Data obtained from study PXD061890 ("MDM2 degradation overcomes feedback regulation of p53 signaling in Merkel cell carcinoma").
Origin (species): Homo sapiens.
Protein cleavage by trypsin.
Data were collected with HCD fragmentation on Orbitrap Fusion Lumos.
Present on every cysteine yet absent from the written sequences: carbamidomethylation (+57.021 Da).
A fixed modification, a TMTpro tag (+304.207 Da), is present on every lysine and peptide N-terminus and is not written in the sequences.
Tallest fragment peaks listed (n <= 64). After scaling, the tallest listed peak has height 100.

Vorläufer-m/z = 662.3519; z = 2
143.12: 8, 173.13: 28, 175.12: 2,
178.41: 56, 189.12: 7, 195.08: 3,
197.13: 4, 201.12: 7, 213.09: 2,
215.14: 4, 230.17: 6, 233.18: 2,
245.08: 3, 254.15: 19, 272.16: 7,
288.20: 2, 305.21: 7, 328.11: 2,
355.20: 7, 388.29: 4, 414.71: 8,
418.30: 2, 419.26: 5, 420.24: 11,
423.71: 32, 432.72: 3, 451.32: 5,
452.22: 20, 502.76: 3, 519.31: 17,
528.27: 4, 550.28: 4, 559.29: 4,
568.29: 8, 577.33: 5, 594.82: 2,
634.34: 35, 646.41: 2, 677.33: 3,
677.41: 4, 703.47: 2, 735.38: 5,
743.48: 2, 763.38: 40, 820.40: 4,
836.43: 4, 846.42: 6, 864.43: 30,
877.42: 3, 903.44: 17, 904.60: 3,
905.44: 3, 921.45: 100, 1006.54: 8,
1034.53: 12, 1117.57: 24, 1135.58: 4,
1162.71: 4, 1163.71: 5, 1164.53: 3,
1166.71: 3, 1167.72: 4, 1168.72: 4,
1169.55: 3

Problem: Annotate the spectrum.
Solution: y2 +VA (189.12) | b1 +D (420.24) | b2 +V (519.31) | b3 +D (634.34) | b4 +E (763.38) | b5 +T (864.43) | b6 +G (921.45) | b7 +I (1034.53) | b8 +T (1135.58) | y3-H2O (272.16) | b5-H2O (846.42) | b6-H2O (903.44) | b8-H2O (1117.57) | a4 (735.38) | a5 (836.43) | a7 (1006.54) | internal TV-CO (173.13) | internal IT-H2O (197.13) | internal TV (201.12) | internal IT (215.14) | internal DE (245.08) | cleaved tag (305.21)

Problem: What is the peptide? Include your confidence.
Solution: DVDETGITVA, very strong, 99%